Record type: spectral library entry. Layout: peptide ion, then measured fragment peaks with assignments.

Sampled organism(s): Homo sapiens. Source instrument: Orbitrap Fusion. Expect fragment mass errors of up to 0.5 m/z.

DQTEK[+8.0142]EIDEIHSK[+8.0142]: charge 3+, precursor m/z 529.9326
Peak: 133.05 / 67; Peak: 136.05 / 30; Peak: 137.04 / 100 [y1-H2O]; Peak: 143.09 / 26; Peak: 155.10 / 27 [y1]; Peak: 167.06 / 16
Peak: 171.08 / 19; Peak: 173.07 / 28; Peak: 175.11 / 15; Peak: 185.07 / 33; Peak: 197.09 / 26; Peak: 199.15 / 17
Peak: 201.12 / 21; Peak: 203.06 / 16; Peak: 215.10 / 35; Peak: 224.08 / 16 [y2-H2O]; Peak: 225.04 / 27; Peak: 226.07 / 18
Peak: 227.08 / 31 [b2-NH3]; Peak: 228.13 / 17; Peak: 242.14 / 44 [y2]; Peak: 243.14 / 21; Peak: 244.10 / 36 [b2]; Peak: 245.06 / 15
Peak: 248.15 / 20; Peak: 251.11 / 16; Peak: 282.17 / 16; Peak: 329.19 / 19; Peak: 361.15 / 26 [y3-H2O or b6-H2O^2]; Peak: 377.29 / 15
Peak: 379.20 / 52 [y3]; Peak: 380.22 / 20; Peak: 395.33 / 15; Peak: 449.99 / 17; Peak: 453.35 / 15; Peak: 467.25 / 15
Peak: 474.16 / 17 [b4]; Peak: 480.75 / 24; Peak: 492.33 / 38 [y4]; Peak: 496.25 / 22; Peak: 513.13 / 15; Peak: 520.51 / 15
Peak: 521.18 / 23; Peak: 557.52 / 18; Peak: 558.25 / 19 [y9^2]; Peak: 560.29 / 21; Peak: 621.31 / 27 [y5]; Peak: 672.64 / 16
Peak: 689.28 / 23; Peak: 711.35 / 18; Peak: 718.30 / 15; Peak: 719.32 / 15 [y6-NH3]; Peak: 727.37 / 15; Peak: 736.29 / 51 [y6]
Peak: 737.28 / 34; Peak: 739.31 / 18 [b6]; Peak: 800.38 / 22; Peak: 817.35 / 41; Peak: 818.26 / 55; Peak: 832.38 / 48
Peak: 849.40 / 32 [y7]; Peak: 947.28 / 21; Peak: 978.46 / 32 [y8]; Peak: 979.36 / 17 [y8 isotope]
Match probability: 99%

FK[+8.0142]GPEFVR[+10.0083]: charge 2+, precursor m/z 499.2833
Peak: 101.98 / 6; Peak: 104.04 / 12; Peak: 110.09 / 27; Peak: 120.07 / 37; Peak: 129.08 / 8; Peak: 130.13 / 8
Peak: 131.09 / 6; Peak: 136.11 / 28; Peak: 137.13 / 100; Peak: 147.06 / 9; Peak: 155.01 / 8; Peak: 159.04 / 7
Peak: 166.03 / 5; Peak: 167.06 / 9 [y1-H2O]; Peak: 169.10 / 7; Peak: 173.09 / 9; Peak: 175.09 / 6; Peak: 183.12 / 7
Peak: 185.13 / 38 [y1]; Peak: 186.12 / 6; Peak: 197.12 / 6; Peak: 199.13 / 8; Peak: 201.07 / 13; Peak: 207.03 / 5
Peak: 213.09 / 12; Peak: 215.08 / 8; Peak: 227.18 / 6; Peak: 229.09 / 8; Peak: 230.02 / 9; Peak: 233.12 / 9
Peak: 235.08 / 7; Peak: 242.13 / 6; Peak: 246.11 / 14; Peak: 266.07 / 6; Peak: 278.15 / 6; Peak: 284.15 / 11 [y2 or b2]
Peak: 329.33 / 6 [y5^2]; Peak: 336.39 / 10; Peak: 341.23 / 6 [b3]; Peak: 343.18 / 5; Peak: 401.19 / 6; Peak: 416.58 / 6
Peak: 417.42 / 6; Peak: 423.16 / 7; Peak: 425.56 / 10; Peak: 431.12 / 8 [y3]; Peak: 442.21 / 6; Peak: 452.29 / 5
Peak: 515.29 / 6; Peak: 538.27 / 6; Peak: 596.37 / 9; Peak: 657.31 / 15 [y5]; Peak: 658.30 / 8 [y5 isotope]; Peak: 671.28 / 8
Peak: 672.34 / 18; Peak: 673.36 / 8; Peak: 696.31 / 10 [b6-H2O or y6-H2O]; Peak: 713.45 / 6; Peak: 714.35 / 88 [y6]; Peak: 715.35 / 35 [y6 isotope]
Peak: 724.32 / 8; Peak: 725.38 / 20; Peak: 772.36 / 7; Peak: 878.58 / 9
Match probability: 99%

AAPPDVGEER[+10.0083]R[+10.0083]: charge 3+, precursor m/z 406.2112
Peak: 115.06 / 35 [a2]; Peak: 116.09 / 7; Peak: 120.12 / 21; Peak: 122.15 / 6; Peak: 129.10 / 18; Peak: 130.11 / 7
Peak: 136.09 / 15; Peak: 137.11 / 41; Peak: 143.08 / 24 [b2]; Peak: 155.08 / 9; Peak: 157.08 / 8; Peak: 167.06 / 14 [y1-H2O]
Peak: 175.08 / 12; Peak: 176.00 / 11; Peak: 185.10 / 65 [y1]; Peak: 187.06 / 11; Peak: 195.09 / 6; Peak: 213.09 / 29
Peak: 230.08 / 6; Peak: 234.16 / 6; Peak: 240.46 / 23; Peak: 241.25 / 6; Peak: 249.03 / 12; Peak: 252.15 / 7
Peak: 272.24 / 6; Peak: 284.12 / 6; Peak: 310.10 / 9; Peak: 312.17 / 8; Peak: 314.11 / 6; Peak: 326.60 / 12 [y8^3]
Peak: 333.37 / 12; Peak: 351.20 / 14 [y2]; Peak: 359.08 / 9 [y9^3]; Peak: 374.27 / 10 [y6-H2O^2]; Peak: 375.22 / 9; Peak: 382.48 / 12
Peak: 383.15 / 92 [y6^2]; Peak: 383.75 / 26; Peak: 388.30 / 6; Peak: 429.57 / 6; Peak: 440.63 / 22 [y7^2]; Peak: 441.46 / 9
Peak: 462.18 / 7 [y3-H2O]; Peak: 477.29 / 9; Peak: 478.32 / 20; Peak: 479.28 / 6; Peak: 480.27 / 20 [y3]; Peak: 488.72 / 9
Peak: 489.35 / 100 [y8^2]; Peak: 490.24 / 10; Peak: 500.20 / 6; Peak: 537.55 / 9; Peak: 538.31 / 6; Peak: 581.20 / 6
Peak: 599.26 / 12; Peak: 603.21 / 7; Peak: 648.25 / 19; Peak: 666.32 / 8 [y5]; Peak: 702.26 / 6; Peak: 747.31 / 9
Peak: 765.36 / 8 [y6]; Peak: 811.33 / 8; Peak: 862.36 / 10; Peak: 880.40 / 6 [y7]
Match probability: 99%

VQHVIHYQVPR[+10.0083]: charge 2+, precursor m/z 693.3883
Peak: 129.09 / 8; Peak: 136.08 / 6 [imm(Y)]; Peak: 137.10 / 12; Peak: 138.03 / 6; Peak: 185.06 / 10 [y1]; Peak: 199.11 / 5
Peak: 209.13 / 23; Peak: 211.11 / 6 [b2-NH3]; Peak: 228.10 / 7 [b2]; Peak: 237.11 / 21; Peak: 238.11 / 5; Peak: 249.08 / 10
Peak: 264.10 / 9 [y2-H2O]; Peak: 266.07 / 5; Peak: 282.12 / 16 [y2]; Peak: 294.11 / 5; Peak: 328.17 / 10; Peak: 332.22 / 7
Peak: 347.08 / 8 [b3-H2O]; Peak: 348.13 / 7; Peak: 350.26 / 11; Peak: 365.16 / 58 [b3]; Peak: 366.16 / 11 [b3 isotope]; Peak: 381.22 / 5 [y3]
Peak: 393.22 / 7; Peak: 405.26 / 6 [y6^2]; Peak: 413.21 / 4; Peak: 429.19 / 4; Peak: 436.24 / 9 [a4]; Peak: 441.25 / 11
Peak: 464.26 / 24 [b4]; Peak: 465.20 / 6 [b4 isotope]; Peak: 506.36 / 6; Peak: 509.29 / 10 [y4]; Peak: 511.19 / 6 [y8^2]; Peak: 512.09 / 5
Peak: 577.33 / 8 [b5]; Peak: 579.95 / 48 [y9^2]; Peak: 629.31 / 6; Peak: 634.62 / 7; Peak: 635.44 / 17; Peak: 641.20 / 7
Peak: 672.36 / 26 [y5]; Peak: 673.33 / 9 [y5 isotope]; Peak: 675.55 / 7; Peak: 684.58 / 8; Peak: 714.31 / 5 [b6]; Peak: 740.43 / 4
Peak: 808.48 / 5; Peak: 809.39 / 57 [y6]; Peak: 810.39 / 21 [y6 isotope]; Peak: 859.43 / 5 [b7-H2O]; Peak: 877.37 / 7 [b7]; Peak: 921.46 / 7
Peak: 922.45 / 100 [y7]; Peak: 923.43 / 36 [y7 isotope]; Peak: 924.23 / 5; Peak: 949.48 / 5; Peak: 1020.55 / 5; Peak: 1021.54 / 47 [y8]
Peak: 1022.52 / 23 [y8 isotope]; Peak: 1063.54 / 5; Peak: 1158.58 / 33 [y9]; Peak: 1159.54 / 18 [y9 isotope]
Match probability: 99%